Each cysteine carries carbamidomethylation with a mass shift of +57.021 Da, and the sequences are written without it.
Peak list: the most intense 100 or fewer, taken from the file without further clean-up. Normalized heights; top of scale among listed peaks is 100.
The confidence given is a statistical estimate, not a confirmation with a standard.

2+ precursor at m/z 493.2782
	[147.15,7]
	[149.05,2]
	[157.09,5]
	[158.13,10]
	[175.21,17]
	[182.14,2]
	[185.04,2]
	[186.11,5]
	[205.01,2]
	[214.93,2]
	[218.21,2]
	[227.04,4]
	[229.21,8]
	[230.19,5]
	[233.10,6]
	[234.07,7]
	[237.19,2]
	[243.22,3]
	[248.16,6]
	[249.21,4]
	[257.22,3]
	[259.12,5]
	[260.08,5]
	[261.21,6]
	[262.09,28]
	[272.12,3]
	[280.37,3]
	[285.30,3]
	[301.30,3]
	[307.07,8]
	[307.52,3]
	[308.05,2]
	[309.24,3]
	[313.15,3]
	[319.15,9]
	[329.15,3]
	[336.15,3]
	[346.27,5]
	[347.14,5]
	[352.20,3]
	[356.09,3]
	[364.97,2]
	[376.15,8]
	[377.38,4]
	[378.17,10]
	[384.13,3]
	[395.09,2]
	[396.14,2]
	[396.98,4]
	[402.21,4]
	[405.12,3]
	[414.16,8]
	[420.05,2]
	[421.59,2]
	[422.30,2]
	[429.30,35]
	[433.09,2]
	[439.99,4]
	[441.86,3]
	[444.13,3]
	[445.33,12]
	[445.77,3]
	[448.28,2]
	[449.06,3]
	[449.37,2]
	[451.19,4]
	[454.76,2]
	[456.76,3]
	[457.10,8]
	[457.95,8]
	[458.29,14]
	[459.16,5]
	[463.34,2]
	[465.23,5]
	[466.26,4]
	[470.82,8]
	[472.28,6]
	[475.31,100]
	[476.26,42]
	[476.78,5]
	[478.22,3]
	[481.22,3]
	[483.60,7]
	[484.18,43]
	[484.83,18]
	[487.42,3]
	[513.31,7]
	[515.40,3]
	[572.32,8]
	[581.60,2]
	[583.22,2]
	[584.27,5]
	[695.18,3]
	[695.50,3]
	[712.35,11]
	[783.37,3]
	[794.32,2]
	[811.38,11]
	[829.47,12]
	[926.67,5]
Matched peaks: y1 +R 175.21, y3 +QV 402.21, y5 +VA 572.32, y7 +QE 829.47, b3 +RQE 414.16, b4 +V 513.31, b5 +A 584.27, b6 +Q 712.35, b7 +V 811.38, y1-H2O 157.09, y1-NH3 158.13, b3-H2O 396.14, parent-H2O++ 484.18
Likeliest peptide: RQEVAQVR
Est. probability: 99%
Next best: none in contention
Modifications: none
Formula: C40H72N16O13
Mass error: -4.7 ppm
Cleavages seen: 6 of 7
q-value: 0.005
Observed mass: 984.542 Da
Order not fixed by the main ion series: Q2-E3

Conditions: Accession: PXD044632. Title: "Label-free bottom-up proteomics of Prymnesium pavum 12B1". organism=Prymnesium parvum. Sample conditions: strain: 12B1; material: lyophilized cell pellet; extract: tryptic peptides (urea/SDS lysate). Cleavage enzyme: trypsin. Instrument: Orbitrap Fusion (fragmentation by CID). Fragment tolerance: 0.5 m/z.